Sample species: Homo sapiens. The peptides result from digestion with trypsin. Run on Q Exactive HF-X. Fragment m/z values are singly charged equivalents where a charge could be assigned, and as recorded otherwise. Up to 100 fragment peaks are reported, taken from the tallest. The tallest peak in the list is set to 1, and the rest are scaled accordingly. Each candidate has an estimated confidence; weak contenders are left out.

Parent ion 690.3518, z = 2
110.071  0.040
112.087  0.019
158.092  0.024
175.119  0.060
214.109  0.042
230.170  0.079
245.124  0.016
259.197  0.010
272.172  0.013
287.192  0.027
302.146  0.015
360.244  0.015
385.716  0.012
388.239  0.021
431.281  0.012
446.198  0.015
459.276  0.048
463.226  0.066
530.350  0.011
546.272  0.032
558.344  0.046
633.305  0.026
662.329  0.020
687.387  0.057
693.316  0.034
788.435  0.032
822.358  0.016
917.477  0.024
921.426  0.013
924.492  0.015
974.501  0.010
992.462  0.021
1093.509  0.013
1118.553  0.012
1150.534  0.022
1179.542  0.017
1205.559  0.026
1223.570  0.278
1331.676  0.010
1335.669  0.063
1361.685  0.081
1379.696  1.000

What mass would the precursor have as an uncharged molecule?
1378.689 Da, i.e. (m/z − 1.00728) × 2.

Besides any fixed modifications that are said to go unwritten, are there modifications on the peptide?
Yes, this peptide has a TMT 6/10/11-plex tag on the N-terminus.

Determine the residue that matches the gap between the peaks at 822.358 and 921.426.
A difference of 99.068 is observed; it matches valine (V), residue mass 99.068.

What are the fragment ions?
175.12: y1
463.23: y5
693.32: y7
822.36: y8
921.43: y9
992.46: y10
1093.51: y11
287.19: b1
388.24: b2
459.28: b3
558.34: b4
687.39: b5
788.44: b6
917.48: b7
974.50: b8
1118.55: b10
158.09: y1-NH3
245.12: y2-NH3
302.15: y3-NH3
446.20: y5-NH3
259.20: a1
360.24: a2
431.28: a3
530.35: a4
1379.70: prec
112.09: imm. R-NH3
230.17: whole tag

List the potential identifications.
[+229.1629]-GTAVETEGSGSR 99%